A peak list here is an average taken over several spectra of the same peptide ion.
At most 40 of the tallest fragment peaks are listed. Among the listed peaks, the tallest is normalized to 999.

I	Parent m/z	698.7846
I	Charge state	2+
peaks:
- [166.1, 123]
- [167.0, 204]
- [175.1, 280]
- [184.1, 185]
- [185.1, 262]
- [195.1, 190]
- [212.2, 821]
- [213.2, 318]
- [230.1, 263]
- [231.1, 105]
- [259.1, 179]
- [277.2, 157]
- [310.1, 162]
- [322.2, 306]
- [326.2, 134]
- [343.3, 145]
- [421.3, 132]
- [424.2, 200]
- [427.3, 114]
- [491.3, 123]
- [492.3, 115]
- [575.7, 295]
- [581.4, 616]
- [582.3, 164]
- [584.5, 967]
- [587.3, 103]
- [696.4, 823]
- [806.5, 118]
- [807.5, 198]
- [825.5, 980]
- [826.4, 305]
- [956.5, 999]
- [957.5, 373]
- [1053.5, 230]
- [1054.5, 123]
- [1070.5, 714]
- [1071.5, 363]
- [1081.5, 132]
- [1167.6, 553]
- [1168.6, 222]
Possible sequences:
1. DNPNMEDC(cam)VFR - confident, 99%
Elemental formula: C56H85N17O21S2
Cleavages seen: 9 of 10
Order taken from the database: D1-N2
Fragment ions:
y1+: 175.1
y2+: 322.2
y3+: 421.3
y4+: 581.4
y5+: 696.4
y6+: 825.5
y7+: 956.5
y8+: 1070.5
y9+: 1167.6
y9++: 584.5
b2+: 230.1
y6-H2O+: 807.5
y8-NH3+: 1053.5
b2-H2O+: 212.2
b3-NH3+: 310.1
b4-NH3+: 424.2
y4+ 13C: 582.3
y6+ 13C: 826.4
y7+ 13C: 957.5
y8-NH3+ 13C: 1054.5
y8+ 13C: 1071.5
y9+ 13C: 1168.6

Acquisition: The origin of the sample is Zea mays. These are HCD spectra. MS2 resolution: low (0.5 m/z tolerance).